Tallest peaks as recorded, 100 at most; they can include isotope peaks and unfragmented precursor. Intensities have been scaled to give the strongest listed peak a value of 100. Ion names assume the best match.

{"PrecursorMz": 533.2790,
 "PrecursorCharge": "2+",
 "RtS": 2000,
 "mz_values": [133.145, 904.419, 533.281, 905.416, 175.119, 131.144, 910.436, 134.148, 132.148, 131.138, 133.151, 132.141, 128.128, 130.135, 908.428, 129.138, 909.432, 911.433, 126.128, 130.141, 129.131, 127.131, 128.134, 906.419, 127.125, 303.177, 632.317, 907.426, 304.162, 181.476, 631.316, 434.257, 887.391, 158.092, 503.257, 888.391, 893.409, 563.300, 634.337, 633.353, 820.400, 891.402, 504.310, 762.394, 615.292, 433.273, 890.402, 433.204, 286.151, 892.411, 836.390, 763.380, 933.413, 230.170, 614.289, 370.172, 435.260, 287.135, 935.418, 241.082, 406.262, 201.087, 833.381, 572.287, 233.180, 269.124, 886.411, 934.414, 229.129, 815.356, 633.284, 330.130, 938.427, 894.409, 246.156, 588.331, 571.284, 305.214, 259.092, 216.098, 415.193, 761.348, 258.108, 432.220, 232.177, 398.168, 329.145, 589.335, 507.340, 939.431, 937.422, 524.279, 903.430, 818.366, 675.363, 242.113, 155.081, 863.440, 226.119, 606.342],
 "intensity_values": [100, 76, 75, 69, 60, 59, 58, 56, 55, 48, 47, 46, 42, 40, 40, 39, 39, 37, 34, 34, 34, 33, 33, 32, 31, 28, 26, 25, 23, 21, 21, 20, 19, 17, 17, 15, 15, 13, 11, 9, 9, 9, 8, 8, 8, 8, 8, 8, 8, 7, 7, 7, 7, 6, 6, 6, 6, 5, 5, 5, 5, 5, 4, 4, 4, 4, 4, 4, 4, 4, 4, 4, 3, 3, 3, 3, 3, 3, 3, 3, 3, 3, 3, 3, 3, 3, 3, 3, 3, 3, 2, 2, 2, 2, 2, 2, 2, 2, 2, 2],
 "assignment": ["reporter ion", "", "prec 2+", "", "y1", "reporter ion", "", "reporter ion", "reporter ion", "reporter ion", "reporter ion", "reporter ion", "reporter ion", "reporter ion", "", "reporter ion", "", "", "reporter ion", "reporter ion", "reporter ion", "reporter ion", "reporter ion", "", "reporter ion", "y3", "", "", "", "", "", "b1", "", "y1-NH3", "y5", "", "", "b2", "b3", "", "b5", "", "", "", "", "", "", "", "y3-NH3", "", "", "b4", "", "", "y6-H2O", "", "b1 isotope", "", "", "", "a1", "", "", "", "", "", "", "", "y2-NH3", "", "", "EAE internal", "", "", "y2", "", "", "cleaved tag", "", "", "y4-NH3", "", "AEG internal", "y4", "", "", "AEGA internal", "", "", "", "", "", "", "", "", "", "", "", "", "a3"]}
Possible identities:
- [+304.2071]-EEAEGAR (0.98)
Formula: C37[13C]7H73N11[15N]2O17; Theoretical neutral mass: 1064.5423 Da; Precursor error: +1.1 ppm; Intensity explained: 59%; Backbone bonds with an ion: 6 of 6; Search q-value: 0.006; Residues whose order the peaks leave open: none

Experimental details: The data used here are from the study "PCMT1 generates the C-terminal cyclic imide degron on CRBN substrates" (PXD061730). The study's record names Homo sapiens and Mus musculus. Experimental condition: run type: fraction series; material: hippocampus; tmt channels: wild type and Crbn knockout mice (4 each); fraction: 4. Proteins were proteolysed with trypsin. Recorded with HCD fragmentation (instrument: Orbitrap Eclipse).